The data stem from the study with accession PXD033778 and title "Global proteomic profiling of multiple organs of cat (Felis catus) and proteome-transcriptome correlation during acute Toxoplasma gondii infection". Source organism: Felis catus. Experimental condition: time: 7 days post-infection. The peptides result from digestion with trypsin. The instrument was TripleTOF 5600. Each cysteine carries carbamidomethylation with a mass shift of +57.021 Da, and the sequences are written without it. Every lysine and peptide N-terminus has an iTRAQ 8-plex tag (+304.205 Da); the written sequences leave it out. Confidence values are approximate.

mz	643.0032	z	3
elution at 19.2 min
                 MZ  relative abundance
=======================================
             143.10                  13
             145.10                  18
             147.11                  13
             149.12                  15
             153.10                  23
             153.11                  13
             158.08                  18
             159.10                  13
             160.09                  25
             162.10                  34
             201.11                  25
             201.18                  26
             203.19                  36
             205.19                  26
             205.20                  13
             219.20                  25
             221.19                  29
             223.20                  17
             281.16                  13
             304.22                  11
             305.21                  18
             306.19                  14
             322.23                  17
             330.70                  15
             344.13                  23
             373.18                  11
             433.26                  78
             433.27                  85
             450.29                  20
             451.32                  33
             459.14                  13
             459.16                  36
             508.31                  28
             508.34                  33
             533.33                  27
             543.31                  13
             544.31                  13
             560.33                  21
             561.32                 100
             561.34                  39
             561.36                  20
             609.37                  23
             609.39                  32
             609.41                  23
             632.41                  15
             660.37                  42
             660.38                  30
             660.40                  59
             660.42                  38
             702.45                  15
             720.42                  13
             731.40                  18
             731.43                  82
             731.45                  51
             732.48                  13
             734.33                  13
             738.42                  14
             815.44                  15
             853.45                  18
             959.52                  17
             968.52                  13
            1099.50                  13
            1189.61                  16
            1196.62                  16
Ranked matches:
#1 QQVAPMDDETGK	secure, 99%
PTMs: only the fixed ones; Elemental formula: C67[13C]14H135N21[15N]2O28S; Calculated monoisotopic mass: 1925.9978 Da; Precursor error: -5.2 ppm; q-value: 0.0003; Protein's organism: Felis catus; Measured neutral mass: 1925.988 Da; Stretches of unproven order: P5-M6
Peak identities: 451.32 (y1 +K), 508.34 (y2 +G), 609.39 (y3 +T), 738.42 (y4 +E), 853.45 (y5 +D), 433.27 (b1 +Q), 561.32 (b2 +Q), 660.40 (b3 +V), 731.43 (b4 +A), 959.52 (b6 +PM), 720.42 (y4-H2O), 543.31 (b2-H2O), 544.31 (b2-NH3), 533.33 (a2), 632.41 (a3), 344.13 (internal PMD), 305.21 (whole tag)